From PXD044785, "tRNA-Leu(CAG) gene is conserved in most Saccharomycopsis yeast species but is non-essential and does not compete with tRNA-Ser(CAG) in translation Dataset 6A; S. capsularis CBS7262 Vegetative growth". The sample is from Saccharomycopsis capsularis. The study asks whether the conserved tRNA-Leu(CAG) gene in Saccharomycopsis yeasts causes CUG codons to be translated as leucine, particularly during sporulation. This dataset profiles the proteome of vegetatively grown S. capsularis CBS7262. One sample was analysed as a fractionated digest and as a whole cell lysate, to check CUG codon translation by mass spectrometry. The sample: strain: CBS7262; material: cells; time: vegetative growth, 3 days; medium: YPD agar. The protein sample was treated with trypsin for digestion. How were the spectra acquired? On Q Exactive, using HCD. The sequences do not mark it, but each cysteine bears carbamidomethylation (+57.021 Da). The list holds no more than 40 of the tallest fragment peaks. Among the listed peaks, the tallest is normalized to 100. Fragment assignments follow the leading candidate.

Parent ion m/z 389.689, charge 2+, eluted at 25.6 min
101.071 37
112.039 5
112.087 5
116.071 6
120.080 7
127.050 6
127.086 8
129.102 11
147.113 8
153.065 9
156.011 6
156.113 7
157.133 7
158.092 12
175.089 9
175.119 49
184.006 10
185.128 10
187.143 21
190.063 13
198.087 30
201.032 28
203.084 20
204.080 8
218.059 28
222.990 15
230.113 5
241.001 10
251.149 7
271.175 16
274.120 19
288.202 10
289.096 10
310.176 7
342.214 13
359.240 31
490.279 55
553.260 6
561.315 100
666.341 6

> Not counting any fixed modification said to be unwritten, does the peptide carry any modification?
No modification to report.

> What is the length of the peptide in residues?
The peptide has 7 residues.

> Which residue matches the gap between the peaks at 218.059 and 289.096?
The residue matching the gap of 71.037 is alanine (A), residue mass 71.037.

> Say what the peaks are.
175.119 is y1 +R; 288.202 is y2 +L; 359.240 is y3 +A; 490.279 is y4 +M; 561.315 is y5 +A; 218.059 is b2 +GC; 289.096 is b3 +A; 158.092 is y1-NH3; 271.175 is y2-NH3; 342.214 is y3-NH3; 190.063 is a2; 157.133 is internal AL-CO; 175.089 is internal AM-CO; 185.128 is internal AL; 203.084 is internal AM; 274.120 is internal AMA; 112.087 is imm. R-NH3

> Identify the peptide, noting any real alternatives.
GCAMALR
Chance of being right: 0.99

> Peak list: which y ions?
y1, y2, y3, y4 and y5.

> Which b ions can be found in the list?
b2 and b3.